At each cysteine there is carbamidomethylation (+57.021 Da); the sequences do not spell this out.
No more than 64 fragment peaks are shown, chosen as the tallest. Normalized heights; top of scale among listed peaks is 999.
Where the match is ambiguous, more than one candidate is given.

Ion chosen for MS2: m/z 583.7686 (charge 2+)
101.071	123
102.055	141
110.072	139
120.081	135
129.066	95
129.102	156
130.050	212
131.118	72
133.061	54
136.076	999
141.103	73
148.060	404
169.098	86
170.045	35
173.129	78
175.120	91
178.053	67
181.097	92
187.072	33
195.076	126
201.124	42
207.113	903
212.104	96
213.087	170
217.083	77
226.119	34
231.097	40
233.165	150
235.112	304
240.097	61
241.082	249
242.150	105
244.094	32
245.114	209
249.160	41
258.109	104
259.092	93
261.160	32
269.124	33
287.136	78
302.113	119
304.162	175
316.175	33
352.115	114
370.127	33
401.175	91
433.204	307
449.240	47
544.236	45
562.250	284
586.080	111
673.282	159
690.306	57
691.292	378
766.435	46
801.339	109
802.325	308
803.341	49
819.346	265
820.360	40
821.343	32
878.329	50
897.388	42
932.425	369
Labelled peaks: 101.071 (Q immonium), 102.055 (E immonium), 130.050 (y(1)-H2O), 136.076 (Y immonium), 148.060 (y(1)), 207.113 (a(2)), 231.097 (int(EE-CO)), 235.112 (b(2)), 240.097 (int(QE-H2O)), 241.082 (int(EE-H2O)), 242.150 (int(LQ)), 258.109 (int(QE)), 259.092 (int(EE)), 287.136 (y(2)-NH3), 304.162 (y(2)), 401.175 (y(6)-H2O++), 433.204 (y(3)), 544.236 (y(4)-H2O), 562.250 (y(4)), 673.282 (y(5)-H2O), 691.292 (y(5)), 801.339 (y(6)-H2O), 802.325 (y(6)-NH3), 819.346 (y(6)), 932.425 (y(7))
Interpretation: AYLQEEERE [high]
Modified residues: none | Elemental formula: C49H75N13O20 | Theoretical neutral mass: 1165.5251 Da | Bond coverage: 7 of 8 | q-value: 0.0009 | Source protein: Inositol 1,4,5-trisphosphate-gated calcium channel ITPR3 (Itpr3, P70227) | Protein positions: 2031-2039 | Observed mass: 1165.523 Da

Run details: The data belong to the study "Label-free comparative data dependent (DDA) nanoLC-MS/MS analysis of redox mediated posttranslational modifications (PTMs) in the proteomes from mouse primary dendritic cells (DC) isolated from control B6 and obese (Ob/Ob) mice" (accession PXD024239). The sample material stems from Mus musculus. Protease used: trypsin. Spectrometer: Q Exactive HF.